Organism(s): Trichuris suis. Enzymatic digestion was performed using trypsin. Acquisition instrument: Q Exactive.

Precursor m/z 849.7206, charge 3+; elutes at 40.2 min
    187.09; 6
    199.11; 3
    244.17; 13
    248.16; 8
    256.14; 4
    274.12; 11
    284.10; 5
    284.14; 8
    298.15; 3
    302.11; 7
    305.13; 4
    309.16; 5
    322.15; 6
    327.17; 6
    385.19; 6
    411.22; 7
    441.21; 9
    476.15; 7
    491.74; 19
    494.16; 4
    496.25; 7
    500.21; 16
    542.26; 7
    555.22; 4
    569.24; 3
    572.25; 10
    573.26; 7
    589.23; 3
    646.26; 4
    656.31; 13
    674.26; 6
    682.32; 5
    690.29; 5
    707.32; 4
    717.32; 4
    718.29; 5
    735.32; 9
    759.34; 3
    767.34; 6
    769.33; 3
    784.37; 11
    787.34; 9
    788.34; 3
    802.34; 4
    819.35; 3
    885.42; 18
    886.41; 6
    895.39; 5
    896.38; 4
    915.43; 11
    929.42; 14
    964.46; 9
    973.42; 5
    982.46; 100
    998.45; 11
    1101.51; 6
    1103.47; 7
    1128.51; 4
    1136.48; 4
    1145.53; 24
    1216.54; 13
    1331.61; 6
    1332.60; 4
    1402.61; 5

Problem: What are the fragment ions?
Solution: int. PT 199.11; y2 248.16; int. PW-CO 256.14; a2 274.12; b2-H2O 284.10; int. PW 284.14; b2 302.11; int. PTQ-H2O 309.16; int. PTQ 327.17; int. PWT 385.19; y3 411.22; int. PTQN 441.21; y8++ 491.74; int. PWTD 500.21; y4 542.26; int. PTQNM 572.25; y9++ 573.26; y5 656.31; int. PWTDC(pam) 674.26; int. PTQNMY 735.32; y6-NH3 767.34; y6 784.37; int. PWTDC(pam)L 787.34; y7 885.42; b7 929.42; y8-H2O 964.46; y8 982.46; b8 1103.47; y9-NH3 1128.51; y9 1145.53; b9 1216.54; y10 1331.61

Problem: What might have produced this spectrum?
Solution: DWKPWTDC(pam)LWYPTQNMYTK, probable, 90%